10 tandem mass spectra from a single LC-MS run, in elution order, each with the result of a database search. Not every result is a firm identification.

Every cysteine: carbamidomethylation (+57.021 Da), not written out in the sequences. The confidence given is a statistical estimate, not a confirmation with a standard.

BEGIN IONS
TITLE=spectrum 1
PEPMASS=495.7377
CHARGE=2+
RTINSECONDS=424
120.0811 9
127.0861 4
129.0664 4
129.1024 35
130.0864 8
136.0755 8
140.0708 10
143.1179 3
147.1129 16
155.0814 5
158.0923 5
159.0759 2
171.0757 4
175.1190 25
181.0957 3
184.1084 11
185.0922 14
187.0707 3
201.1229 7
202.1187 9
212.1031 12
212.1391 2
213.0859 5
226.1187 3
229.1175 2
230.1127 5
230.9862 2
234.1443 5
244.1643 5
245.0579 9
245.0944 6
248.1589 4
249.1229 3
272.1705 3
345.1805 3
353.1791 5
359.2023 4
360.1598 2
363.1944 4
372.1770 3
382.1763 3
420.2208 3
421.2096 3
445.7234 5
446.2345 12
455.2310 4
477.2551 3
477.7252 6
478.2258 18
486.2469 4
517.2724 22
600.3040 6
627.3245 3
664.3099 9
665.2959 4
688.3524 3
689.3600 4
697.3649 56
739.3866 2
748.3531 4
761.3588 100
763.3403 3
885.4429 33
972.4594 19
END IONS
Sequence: QTPM[Oxidation]ASSPR
ID confidence: almost certain
Calculated monoisotopic mass: 989.4600 Da
Interpreted peaks: y7 at 761.3588, y7-CH4SO at 697.3649, y1 at 175.1190, y5 at 517.2724, y4 at 446.2345, b2-H2O at 212.1031, a2 at 202.1187, y6 at 664.3099, y6-CH4SO at 600.3040, b2 at 230.1127, y1-NH3 at 158.0923, b2-NH3 at 213.0859, y3 at 359.2023, y2 at 272.1705, y7-H2O++ at 372.1770

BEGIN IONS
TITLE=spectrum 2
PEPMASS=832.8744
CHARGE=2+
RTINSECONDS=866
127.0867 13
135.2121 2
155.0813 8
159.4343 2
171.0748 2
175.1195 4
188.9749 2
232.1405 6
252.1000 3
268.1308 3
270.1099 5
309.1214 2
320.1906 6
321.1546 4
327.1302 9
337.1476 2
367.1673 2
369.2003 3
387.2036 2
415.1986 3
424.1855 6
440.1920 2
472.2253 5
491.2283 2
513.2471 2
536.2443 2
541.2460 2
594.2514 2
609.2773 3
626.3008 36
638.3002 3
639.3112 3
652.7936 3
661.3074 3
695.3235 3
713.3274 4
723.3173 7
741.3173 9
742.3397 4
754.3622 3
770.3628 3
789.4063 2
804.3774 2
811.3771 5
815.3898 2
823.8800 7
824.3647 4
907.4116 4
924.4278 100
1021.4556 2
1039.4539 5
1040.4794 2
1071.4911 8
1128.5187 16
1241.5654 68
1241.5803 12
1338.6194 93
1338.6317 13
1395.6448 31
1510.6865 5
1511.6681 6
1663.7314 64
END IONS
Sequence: GPDGPP[Oxidation]GFP[Oxidation]GQP[Oxidation]GSHGR
ID confidence: more likely than not
Interpreted peaks: y9 at 924.4278, y13 at 1338.6194, y12 at 1241.5654, y6 at 626.3008, y14 at 1395.6448, y11 at 1128.5187, a2 at 127.0867, b8 at 741.3173, b4 at 327.1302, b2 at 155.0813, y10 at 1071.4911, parent-H2O++ at 823.8800, b8-H2O at 723.3173, y2 at 232.1405, b5 at 424.1855, y15 at 1510.6865, y8 at 811.3771, b3 at 270.1099, b11 at 1039.4539, y9-NH3 at 907.4116, parent-NH3++ at 824.3647, a8 at 713.3274, y1 at 175.1195, y7 at 754.3622, y3 at 369.2003, internal GPP[Oxidation] at 268.1308, internal PP[Oxidation]GF at 415.1986, y6-NH3 at 609.2773, b3-H2O at 252.1000, y13-NH3++ at 661.3074, b4-H2O at 309.1214, internal P[Oxidation]G at 171.0748, b11-H2O at 1021.4556, y5 at 513.2471, y16++ at 804.3774, y10++ at 536.2443, b7 at 594.2514

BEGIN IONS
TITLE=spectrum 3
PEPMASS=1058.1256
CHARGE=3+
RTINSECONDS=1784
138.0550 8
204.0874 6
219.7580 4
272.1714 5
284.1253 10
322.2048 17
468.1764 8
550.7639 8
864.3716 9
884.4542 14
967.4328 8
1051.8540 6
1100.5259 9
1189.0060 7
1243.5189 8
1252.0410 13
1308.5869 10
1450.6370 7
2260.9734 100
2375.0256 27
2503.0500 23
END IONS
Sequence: EGSPDALQNPCYIGTHGCDTN[Deamidated]AACRPGPR
ID confidence: highly likely
Calculated monoisotopic mass: 3171.3557 Da
Interpreted peaks: y20 at 2260.9734, y21 at 2375.0256, y22 at 2503.0500, y8 at 884.4542, y22++ at 1252.0410, y23++ at 1308.5869, internal PDA at 284.1253, y16++ at 864.3716, y10 at 1100.5259, y10++ at 550.7639, b5-H2O at 468.1764, y22-NH3++ at 1243.5189, y2 at 272.1714

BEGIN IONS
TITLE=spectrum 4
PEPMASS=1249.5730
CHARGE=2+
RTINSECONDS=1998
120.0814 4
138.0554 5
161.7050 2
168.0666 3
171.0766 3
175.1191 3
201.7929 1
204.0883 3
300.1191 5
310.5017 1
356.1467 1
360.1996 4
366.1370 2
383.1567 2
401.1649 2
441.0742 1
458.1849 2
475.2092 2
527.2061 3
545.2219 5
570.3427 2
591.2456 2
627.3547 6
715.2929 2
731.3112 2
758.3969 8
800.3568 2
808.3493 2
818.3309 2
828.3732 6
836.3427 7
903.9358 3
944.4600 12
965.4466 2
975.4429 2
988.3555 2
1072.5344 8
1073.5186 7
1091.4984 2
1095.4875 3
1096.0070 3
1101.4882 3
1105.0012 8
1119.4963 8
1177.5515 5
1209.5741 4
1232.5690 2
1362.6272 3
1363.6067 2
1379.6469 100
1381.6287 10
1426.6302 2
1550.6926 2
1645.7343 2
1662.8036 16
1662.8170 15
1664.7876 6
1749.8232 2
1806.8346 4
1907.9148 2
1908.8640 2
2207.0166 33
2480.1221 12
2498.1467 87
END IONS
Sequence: SGFP[Oxidation]GETGSP[Oxidation]GIP[Oxidation]GHQGEMGPLGQR
ID confidence: more likely than not
Interpreted peaks: y13 at 1379.6469, parent at 2498.1467, y22 at 2207.0166, y16 at 1662.8036, y9 at 944.4600, b12 at 1119.4963, y10 at 1072.5344, y7 at 758.3969, b9 at 836.3427, y6 at 627.3547, internal P[Oxidation]GETGS at 545.2219, internal P[Oxidation]GE at 300.1191, y23++ at 1177.5515, y18 at 1806.8346, y11 at 1209.5741, imm(F) at 120.0814, y3 at 360.1996, b12-H2O at 1101.4882, internal P[Oxidation]G at 171.0766, y1 at 175.1191, y22-NH3++ at 1095.4875, y18++ at 903.9358, y13-NH3 at 1362.6272, b6 at 591.2456, a9 at 808.3493, y5 at 570.3427, internal P[Oxidation]GET at 401.1649, b8-H2O at 731.3112, b9-H2O at 818.3309, b15 at 1426.6302, y17 at 1749.8232, y19 at 1907.9148, a12 at 1091.4984, internal P[Oxidation]GETG at 458.1849

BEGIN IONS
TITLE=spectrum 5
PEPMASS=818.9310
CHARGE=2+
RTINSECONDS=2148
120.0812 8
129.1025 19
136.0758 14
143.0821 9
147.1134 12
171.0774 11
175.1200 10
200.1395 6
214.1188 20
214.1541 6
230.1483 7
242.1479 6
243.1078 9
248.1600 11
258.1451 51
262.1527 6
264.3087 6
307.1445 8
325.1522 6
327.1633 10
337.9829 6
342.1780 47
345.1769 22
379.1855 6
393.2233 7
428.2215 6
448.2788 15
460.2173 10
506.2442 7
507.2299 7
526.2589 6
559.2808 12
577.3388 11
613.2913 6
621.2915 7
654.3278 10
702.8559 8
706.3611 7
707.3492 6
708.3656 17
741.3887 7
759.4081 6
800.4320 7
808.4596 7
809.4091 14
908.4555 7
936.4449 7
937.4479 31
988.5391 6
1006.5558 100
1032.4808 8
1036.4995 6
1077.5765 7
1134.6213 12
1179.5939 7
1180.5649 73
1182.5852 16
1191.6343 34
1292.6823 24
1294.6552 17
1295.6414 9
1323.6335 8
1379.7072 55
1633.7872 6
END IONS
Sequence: TK[Formyl]STGGAPTFNVTVTK
ID confidence: highly likely
Calculated monoisotopic mass: 1635.8468 Da
Interpreted peaks: y9 at 1006.5558, y14 at 1379.7072, b2 at 258.1451, y12 at 1191.6343, y13 at 1292.6823, b3 at 345.1769, internal NV at 214.1188, y1-H2O at 129.1025, y4 at 448.2788, y11 at 1134.6213, y1 at 147.1134, y2 at 248.1600, internal PTFN at 460.2173, b3-H2O at 327.1633, imm(F) at 120.0812, y7 at 808.4596, y10 at 1077.5765, a2 at 230.1483, y9-H2O at 988.5391, y15-H2O++ at 759.4081, b4-H2O at 428.2215, b7-H2O at 613.2913

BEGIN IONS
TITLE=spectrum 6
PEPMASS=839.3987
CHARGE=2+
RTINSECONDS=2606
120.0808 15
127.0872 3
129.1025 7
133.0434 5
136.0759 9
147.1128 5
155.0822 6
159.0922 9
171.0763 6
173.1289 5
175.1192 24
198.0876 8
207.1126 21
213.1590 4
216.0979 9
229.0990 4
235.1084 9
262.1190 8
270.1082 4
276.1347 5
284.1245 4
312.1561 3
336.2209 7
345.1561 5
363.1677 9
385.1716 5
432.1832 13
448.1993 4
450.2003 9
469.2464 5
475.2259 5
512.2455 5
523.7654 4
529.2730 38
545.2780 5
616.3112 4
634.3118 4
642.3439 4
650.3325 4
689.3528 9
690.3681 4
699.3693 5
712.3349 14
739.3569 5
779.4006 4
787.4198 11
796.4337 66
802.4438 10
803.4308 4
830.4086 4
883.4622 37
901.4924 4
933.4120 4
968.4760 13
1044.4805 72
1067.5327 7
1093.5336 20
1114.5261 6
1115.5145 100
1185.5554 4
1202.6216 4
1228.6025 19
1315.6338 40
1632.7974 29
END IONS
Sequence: no confident match

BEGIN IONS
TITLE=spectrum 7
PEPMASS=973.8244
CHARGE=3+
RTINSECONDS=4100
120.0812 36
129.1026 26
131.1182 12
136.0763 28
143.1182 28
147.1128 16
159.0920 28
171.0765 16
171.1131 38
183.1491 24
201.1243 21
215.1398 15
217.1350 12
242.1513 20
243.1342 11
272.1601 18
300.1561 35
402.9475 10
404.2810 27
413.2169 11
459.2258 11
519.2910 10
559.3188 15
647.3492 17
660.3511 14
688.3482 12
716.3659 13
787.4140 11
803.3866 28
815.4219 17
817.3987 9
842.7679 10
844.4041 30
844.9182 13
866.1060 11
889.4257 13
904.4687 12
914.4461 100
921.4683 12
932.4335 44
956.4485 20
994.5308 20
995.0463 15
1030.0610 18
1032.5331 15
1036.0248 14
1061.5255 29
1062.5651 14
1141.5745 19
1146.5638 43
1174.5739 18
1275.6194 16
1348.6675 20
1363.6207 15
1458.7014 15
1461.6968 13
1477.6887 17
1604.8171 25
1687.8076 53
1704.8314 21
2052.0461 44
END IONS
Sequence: AVEIYASVAQLSPLDSETLEN[Deamidated]EANNIK
ID confidence: highly likely
Calculated monoisotopic mass: 2918.4397 Da
Interpreted peaks: y15 at 1687.8076, y8 at 932.4335, y10 at 1146.5638, b2 at 171.1131, b3 at 300.1561, y15++ at 844.4041, a2 at 143.1182, imm(Y) at 136.0763, y7 at 803.3866, y1-H2O at 129.1026, a3 at 272.1601, b6 at 647.3492, y13 at 1477.6887, b8-H2O at 815.4219, y1 at 147.1128, y11 at 1275.6194, b10 at 1032.5331, y5 at 559.3188, b7-H2O at 716.3659, b9 at 904.4687, internal ANNI at 413.2169

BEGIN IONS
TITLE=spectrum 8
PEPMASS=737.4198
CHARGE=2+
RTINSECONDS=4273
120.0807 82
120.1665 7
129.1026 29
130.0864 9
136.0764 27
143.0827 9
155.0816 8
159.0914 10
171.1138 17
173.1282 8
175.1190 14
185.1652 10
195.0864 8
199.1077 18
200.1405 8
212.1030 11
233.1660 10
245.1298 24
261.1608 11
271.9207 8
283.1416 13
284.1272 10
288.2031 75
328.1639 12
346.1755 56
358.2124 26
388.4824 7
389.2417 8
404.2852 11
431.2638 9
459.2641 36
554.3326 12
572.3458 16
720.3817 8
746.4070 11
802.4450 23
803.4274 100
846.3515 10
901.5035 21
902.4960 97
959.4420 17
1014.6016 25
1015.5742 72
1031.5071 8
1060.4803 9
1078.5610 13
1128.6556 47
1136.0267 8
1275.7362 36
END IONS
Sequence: TPFLLVGTQ[Deamidated]IDLR
ID confidence: highly likely
Calculated monoisotopic mass: 1472.8239 Da
Interpreted peaks: y7 at 803.4274, y8 at 902.4960, imm(F) at 120.0807, y2 at 288.2031, y9 at 1015.5742, b3 at 346.1755, y10 at 1128.6556, y11 at 1275.7362, b4 at 459.2641, internal PFL at 358.2124, internal PF at 245.1298, b2 at 199.1077, a2 at 171.1138, b5 at 572.3458, y1 at 175.1190, b5-H2O at 554.3326, b3-H2O at 328.1639, y6 at 746.4070, internal FL at 261.1608, internal FL-CO at 233.1660, a4 at 431.2638

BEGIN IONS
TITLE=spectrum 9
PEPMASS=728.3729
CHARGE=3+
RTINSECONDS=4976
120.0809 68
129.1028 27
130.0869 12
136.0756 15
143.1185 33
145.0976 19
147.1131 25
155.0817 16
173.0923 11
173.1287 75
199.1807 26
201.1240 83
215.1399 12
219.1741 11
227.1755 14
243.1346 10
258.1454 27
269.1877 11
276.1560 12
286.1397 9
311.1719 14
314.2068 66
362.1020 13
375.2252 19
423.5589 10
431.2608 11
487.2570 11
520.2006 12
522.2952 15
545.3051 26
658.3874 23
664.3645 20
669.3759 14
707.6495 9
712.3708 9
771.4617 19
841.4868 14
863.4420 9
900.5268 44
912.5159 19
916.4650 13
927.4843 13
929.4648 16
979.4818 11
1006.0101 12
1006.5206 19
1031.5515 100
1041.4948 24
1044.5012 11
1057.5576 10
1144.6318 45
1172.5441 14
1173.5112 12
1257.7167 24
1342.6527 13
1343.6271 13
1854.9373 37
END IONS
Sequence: ATKEQLK[Acetyl]AVMDDFAAFVEK
ID confidence: about even
Close rivals: ATK[Acetyl]EQLKAVMDDFAAFVEK (less likely)
Positional isomers that this scan does not fully resolve.
Interpreted peaks for the leading candidate: imm(F) at 120.0809, imm(K(ac)) at 143.1185, y2-H2O at 258.1454, y1-H2O at 129.1028, y1 at 147.1131, y9 at 1041.4948, y6 at 664.3645, y17++ isotope at 1006.5206, a2 at 145.0976, y3 at 375.2252, b8 at 912.5159, b2-H2O at 155.0817, y4 at 522.2952, b7 at 841.4868, y10 at 1172.5441, y12 at 1342.6527, internal MDD at 362.1020, y2 at 276.1560, y1-NH3 at 130.0869, y17++ at 1006.0101, b2 at 173.0923

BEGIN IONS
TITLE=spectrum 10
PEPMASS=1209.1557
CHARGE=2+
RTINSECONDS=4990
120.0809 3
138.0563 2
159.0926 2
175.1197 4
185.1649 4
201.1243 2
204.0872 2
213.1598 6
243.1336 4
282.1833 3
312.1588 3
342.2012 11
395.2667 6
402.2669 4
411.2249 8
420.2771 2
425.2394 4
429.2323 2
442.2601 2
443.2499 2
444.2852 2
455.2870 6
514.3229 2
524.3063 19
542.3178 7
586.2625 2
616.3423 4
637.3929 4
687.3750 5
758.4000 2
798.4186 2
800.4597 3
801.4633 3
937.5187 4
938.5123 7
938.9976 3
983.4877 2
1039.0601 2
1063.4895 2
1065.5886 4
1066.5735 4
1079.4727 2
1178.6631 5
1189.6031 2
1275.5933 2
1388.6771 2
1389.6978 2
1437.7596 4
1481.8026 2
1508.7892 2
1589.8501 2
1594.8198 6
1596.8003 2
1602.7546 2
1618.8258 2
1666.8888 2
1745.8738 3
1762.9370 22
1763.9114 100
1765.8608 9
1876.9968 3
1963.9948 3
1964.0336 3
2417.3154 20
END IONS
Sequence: VLELSIPASAEQ[Deamidated]IQHLAGAIAER
ID confidence: highly likely
Calculated monoisotopic mass: 2416.2962 Da
Interpreted peaks: y17 at 1762.9370, parent at 2417.3154, b5-H2O at 524.3063, b3 at 342.2012, y18++ at 938.5123, b5 at 542.3178, b2 at 213.1598, y15 at 1594.8198, b4 at 455.2870, y11 at 1178.6631, y7 at 687.3750, y10 at 1065.5886, a2 at 185.1649, y6 at 616.3423, y9 at 937.5187, y1 at 175.1197, b6-H2O at 637.3929, internal IPA at 282.1833, y17-NH3 at 1745.8738, y8 at 800.4597, a5 at 514.3229, internal LELS at 443.2499

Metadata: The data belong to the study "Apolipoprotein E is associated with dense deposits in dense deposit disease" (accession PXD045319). Origin (species): Homo sapiens. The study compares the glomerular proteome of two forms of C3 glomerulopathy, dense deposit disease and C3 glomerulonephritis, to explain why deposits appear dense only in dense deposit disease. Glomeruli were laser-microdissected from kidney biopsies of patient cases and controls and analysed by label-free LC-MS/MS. Sample details: material: laser-microdissected glomeruli (FFPE kidney biopsy). Protein digestion was performed with trypsin.